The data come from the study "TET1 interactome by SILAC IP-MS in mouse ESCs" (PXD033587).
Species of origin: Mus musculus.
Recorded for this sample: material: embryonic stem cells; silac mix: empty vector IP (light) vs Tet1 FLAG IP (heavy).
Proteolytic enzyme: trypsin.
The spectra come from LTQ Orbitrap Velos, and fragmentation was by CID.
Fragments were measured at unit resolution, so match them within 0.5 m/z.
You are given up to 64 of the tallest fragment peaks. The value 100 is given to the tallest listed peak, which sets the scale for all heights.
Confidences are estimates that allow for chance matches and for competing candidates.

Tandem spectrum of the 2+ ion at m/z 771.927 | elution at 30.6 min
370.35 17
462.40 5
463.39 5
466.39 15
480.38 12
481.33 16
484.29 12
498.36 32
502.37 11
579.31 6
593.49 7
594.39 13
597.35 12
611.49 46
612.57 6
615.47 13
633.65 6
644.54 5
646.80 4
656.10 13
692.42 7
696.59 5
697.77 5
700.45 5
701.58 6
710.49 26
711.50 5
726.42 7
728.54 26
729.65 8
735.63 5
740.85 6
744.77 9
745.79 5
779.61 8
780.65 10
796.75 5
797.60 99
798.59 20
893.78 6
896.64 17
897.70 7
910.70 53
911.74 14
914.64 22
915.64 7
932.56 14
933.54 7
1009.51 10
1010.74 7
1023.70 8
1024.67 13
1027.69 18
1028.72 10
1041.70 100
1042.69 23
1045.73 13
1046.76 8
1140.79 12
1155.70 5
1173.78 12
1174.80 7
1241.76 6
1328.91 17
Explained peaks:
y3 +TNK[Label:13C(6)15N(2)] 370.35
y4 +Q 498.36
y5 +L 611.49
y6 +W 797.60
y7 +L 910.70
y8 +M 1041.70
y9 +V 1140.79
y10 +T 1241.76
y11 +S 1328.91
b5 502.37
b8 +MLW 932.56
b9 +L 1045.73
b10 +Q 1173.78
y4-H2O 480.38
y4-NH3 481.33
y5-H2O 593.49
y5-NH3 594.39
y6-H2O 779.61
y8-H2O 1023.70
y8-NH3 1024.67
y11-H2O^2 656.10
b6-H2O 615.47
b7-H2O 728.54
b8-H2O 914.64
b9-H2O 1027.69
b10-H2O 1155.70
y5 M+1 612.57
b7-H2O M+1 729.65
y6 M+1 798.59
y7 M+1 911.74
b8 M+1 933.54
b9-H2O M+1 1028.72
y8 M+1 1042.69
b9 M+1 1046.76
b10 M+1 1174.80
Proposed peptide: LTSTVMLWLQTNK[Label:13C(6)15N(2)] [confident]
Mods: a heavy SILAC label on K13
Elemental formula: C63[13C]6H115N15[15N]2O20S
Calculated monoisotopic mass: 1541.8367 Da
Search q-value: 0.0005